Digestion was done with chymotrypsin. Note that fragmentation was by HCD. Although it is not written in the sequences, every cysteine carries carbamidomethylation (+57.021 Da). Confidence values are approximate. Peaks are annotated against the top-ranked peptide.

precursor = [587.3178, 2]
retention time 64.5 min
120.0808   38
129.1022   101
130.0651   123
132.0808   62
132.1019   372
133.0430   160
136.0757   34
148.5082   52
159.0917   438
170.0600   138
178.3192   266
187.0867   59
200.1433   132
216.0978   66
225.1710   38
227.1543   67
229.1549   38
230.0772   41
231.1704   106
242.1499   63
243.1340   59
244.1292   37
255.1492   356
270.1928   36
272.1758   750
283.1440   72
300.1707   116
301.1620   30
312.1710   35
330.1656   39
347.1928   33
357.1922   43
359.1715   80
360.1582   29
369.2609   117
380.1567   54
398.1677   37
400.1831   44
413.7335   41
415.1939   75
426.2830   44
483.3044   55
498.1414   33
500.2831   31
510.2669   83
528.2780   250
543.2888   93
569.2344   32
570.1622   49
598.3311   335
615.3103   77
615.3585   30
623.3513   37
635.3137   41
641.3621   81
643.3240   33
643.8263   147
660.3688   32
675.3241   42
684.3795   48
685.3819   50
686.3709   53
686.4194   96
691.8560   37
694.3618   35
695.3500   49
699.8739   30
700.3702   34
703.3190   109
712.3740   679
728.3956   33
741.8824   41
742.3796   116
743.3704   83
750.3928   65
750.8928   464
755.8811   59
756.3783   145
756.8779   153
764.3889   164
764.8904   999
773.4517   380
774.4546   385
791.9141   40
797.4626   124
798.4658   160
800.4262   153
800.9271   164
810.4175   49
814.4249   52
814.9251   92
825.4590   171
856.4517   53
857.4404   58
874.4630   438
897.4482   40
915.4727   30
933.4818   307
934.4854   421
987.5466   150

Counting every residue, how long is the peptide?
Its length is 10 residues.

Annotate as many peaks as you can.
mz,ion
132.10,y1 +L
347.19,y3 +SQ
874.46,y8
987.55,y9 +L
300.17,b2 +WL
357.19,b3 +G
242.15,y2-18
243.13,y2-17
330.17,y3-17
685.38,y6-18
686.37,y6-17
856.45,y8-18
857.44,y8-17
569.23,b5-17
810.42,b7-17
897.45,b8-17
272.18,a2
400.18,int. LGND
415.19,int. GNDK
159.09,imm W

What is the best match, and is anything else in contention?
{"WLGNDKISQL": 0.99}

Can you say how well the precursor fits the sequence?
Against the calculated m/z of 587.3168, the error is +1.8 ppm.

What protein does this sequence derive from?
Fibrinogen beta chain (FGB, P02675), residues 323 to 332.

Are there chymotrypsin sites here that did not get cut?
2 missed: after W1 and L2.

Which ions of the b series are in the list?
b2 and b3.